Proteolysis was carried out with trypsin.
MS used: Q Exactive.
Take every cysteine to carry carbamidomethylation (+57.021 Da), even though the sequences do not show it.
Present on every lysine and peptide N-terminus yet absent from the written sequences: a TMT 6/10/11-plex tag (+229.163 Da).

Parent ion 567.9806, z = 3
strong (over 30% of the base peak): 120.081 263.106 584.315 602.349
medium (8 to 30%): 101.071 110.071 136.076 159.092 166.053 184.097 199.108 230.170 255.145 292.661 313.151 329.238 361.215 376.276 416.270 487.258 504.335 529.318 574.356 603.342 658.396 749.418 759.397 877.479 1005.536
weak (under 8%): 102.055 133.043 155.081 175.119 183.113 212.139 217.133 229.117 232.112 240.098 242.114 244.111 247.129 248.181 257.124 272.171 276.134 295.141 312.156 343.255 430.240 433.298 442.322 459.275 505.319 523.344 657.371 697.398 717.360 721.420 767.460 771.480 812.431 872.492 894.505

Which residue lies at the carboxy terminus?
Arginine (R)

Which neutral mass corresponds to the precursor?
1700.920 Da = 3 × (m/z − 1.00728).

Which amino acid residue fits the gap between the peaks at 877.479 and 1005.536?
The gap comes to 128.057. The residue that fits is glutamine (Q), residue mass 128.059.

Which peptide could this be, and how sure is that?
VSWFQQIPGSAPR
Match probability: 99%

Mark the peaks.
101.071 [Q immonium], 120.081 [F immonium], 155.081 [internal PG], 159.092 [W immonium], 175.119 [y1], 230.170 [cleaved tag], 242.114 [internal PGS], 255.145 [y2-NH3], 257.124 [internal QQ], 272.171 [y2], 276.134 [internal FQ], 292.661 [y6 2+], 313.151 [internal PGSA], 329.238 [b1], 416.270 [b2], 430.240 [y4], 487.258 [y5], 574.356 [a3], 584.315 [y6], 602.349 [b3], 697.398 [y7], 721.420 [a4], 749.418 [b4], 877.479 [b5], 1005.536 [b6]

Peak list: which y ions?
y1, y2, y4, y5, y6 and y7.

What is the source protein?
Ig-like domain-containing protein (A0A3Q1MIT3), residues 56 to 68; it is shared, with other genes numbering 11.